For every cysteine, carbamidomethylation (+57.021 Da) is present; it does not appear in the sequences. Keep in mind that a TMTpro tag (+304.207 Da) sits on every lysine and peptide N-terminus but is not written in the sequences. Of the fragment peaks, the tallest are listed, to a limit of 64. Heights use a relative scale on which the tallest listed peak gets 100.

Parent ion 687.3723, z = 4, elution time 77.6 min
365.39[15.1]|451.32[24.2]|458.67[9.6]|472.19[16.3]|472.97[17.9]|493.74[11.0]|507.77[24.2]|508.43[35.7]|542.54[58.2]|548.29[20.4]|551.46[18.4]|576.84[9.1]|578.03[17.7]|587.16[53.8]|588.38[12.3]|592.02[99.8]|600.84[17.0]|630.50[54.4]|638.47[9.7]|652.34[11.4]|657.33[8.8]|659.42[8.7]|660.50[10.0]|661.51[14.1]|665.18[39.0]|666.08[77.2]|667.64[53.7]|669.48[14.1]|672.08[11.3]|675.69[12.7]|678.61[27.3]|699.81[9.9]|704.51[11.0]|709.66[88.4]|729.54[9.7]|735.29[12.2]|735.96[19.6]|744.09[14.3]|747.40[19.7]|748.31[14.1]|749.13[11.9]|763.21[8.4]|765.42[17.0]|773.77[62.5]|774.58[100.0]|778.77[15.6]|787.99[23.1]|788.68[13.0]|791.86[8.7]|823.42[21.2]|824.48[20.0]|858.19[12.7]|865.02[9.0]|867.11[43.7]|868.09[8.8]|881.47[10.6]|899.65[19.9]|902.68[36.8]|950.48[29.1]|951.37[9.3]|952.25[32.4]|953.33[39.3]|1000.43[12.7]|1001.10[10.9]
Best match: HAFSPVASVESASGETLHSPK
Confidence in the match: confident
Modifications: only the fixed ones
Precursor error: +0.7 ppm
From protein: Alpha-2-HS-glycoprotein (Ahsg, P29699)
Location: 302-322
Protein's organism: Mus musculus
Measured neutral mass: 2745.460 Da
Interpreted peaks: y1 451.32, b7^2 507.77, y2 548.29, b8^2 551.46, b9^2 600.84, y9^2 630.50, b3 660.50, y10^2 666.08, y17^3 667.64, y11^2 709.66, b4 747.40, y12^2 773.77, b13^2 787.99, y13^2 823.42, y14^2 867.11, y15^2 902.68, y16^2 952.25

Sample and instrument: Sample source (organism): Mus musculus. Experimental condition: material: liver; mixed channels: liver from 8 mouse strains (129S1/SvImJ, A/J, C57BL/6J, CAST/EiJ, NOD/ShiLtJ, NZO/HlLtJ, PWK/PhJ, WSB/EiJ). Protein digestion was performed with trypsin. Data were collected with CID fragmentation on Orbitrap Eclipse. Expect fragment mass errors of up to 0.5 m/z.